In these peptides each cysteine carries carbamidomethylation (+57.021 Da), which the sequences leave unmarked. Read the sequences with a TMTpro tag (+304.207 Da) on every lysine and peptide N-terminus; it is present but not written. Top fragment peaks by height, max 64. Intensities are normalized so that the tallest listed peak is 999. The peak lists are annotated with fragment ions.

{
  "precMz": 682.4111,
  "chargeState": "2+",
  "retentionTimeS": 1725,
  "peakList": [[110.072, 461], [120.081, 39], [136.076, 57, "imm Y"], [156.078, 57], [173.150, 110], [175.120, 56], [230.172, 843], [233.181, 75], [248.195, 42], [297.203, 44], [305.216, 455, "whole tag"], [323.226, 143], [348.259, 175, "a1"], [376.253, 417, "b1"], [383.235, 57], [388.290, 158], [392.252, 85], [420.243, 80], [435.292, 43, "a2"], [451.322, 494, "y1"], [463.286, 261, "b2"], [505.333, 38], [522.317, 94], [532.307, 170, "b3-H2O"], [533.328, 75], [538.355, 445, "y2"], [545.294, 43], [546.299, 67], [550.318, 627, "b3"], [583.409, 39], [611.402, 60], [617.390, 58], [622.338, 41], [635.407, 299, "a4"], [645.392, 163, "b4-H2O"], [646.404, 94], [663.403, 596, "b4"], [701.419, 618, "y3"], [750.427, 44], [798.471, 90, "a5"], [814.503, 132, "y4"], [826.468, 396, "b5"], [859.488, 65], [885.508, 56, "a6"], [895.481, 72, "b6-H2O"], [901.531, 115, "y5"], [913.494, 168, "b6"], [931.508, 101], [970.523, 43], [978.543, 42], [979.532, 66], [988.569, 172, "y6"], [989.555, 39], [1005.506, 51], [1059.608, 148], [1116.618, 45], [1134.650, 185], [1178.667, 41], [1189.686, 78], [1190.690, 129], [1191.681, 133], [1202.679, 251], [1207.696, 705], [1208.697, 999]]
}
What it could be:
1. ASSIYSK | 0.99
PTMs: only the fixed ones
Formula: C49[13C]14H104N10[15N]4O18
Precursor mass error: +5.3 ppm
Bond coverage: 6 of 6
Protein's organism: Mus musculus
Precursor neutral mass: 1362.808 Da
Residues whose order the peaks leave open: none

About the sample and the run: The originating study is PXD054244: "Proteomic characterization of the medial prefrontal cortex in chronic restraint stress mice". Derived from Mus musculus. Sample conditions: material: medial prefrontal cortex. Protein digestion was performed with trypsin. The mass spectrometer was Orbitrap Fusion Lumos.